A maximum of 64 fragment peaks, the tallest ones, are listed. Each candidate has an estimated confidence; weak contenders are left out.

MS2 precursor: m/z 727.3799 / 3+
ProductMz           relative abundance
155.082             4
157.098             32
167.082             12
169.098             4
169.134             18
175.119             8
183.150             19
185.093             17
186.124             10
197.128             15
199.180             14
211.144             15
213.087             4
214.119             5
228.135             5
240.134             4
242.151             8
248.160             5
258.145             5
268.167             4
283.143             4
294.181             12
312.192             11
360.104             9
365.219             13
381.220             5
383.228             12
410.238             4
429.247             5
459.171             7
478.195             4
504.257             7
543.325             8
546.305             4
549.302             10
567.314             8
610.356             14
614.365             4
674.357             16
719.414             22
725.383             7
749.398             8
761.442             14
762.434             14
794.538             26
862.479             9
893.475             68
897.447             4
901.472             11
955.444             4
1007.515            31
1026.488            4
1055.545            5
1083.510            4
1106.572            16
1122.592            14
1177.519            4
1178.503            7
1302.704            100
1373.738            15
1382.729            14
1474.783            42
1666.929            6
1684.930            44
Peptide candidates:
- (-17.03)-QEAPSPLTAPVVNPADKYATK (prob. 99%)
Formula: C98H154N24O32; Explained intensity: 66%; Cleavages seen: 10 of 20; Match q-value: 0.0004; Source protein: NADH:ubiquinone oxidoreductase 30kDa subunit domain-containing protein (BJF96_g9443, A0A2J8D4S2); Precursor neutral mass: 2179.118 Da; Stretches of unproven order: Q1-S5, P6-L7, P10-V11, P14-A15, K17-A19, T20-K21
Explained peaks: 157.098 internal PS-CO, 167.082 internal PS-H2O, 169.098 internal AP, 169.134 internal PV-CO, 183.150 internal PL-CO, 185.093 internal PS, 186.124 internal VN-CO, 197.128 internal PV, 211.144 internal PL, 213.087 a2, 214.119 internal VN, 248.160 y2, 268.167 internal APV, 294.181 internal PLT-H2O, 312.192 internal PLT, 383.228 internal PLTA, 410.238 internal PVVN, 478.195 b5-H2O, 504.257 y9++, 567.314 internal PSPLTA, 610.356 y5, 725.383 y6, 893.475 y8, 1007.515 y9, 1106.572 y10, 1302.704 y12, 1373.738 y13, 1474.783 y14, 1666.929 y16-H2O, 1684.930 y16

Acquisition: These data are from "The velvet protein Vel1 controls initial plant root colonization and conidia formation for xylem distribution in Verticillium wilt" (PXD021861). The sample was obtained from Verticillium dahliae JR2. Proteolysis: trypsin. What were the spectra measured on? Q Exactive HF. The peak lists were processed by MaxQuant, which moves fragments of known charge to their 1+ m/z.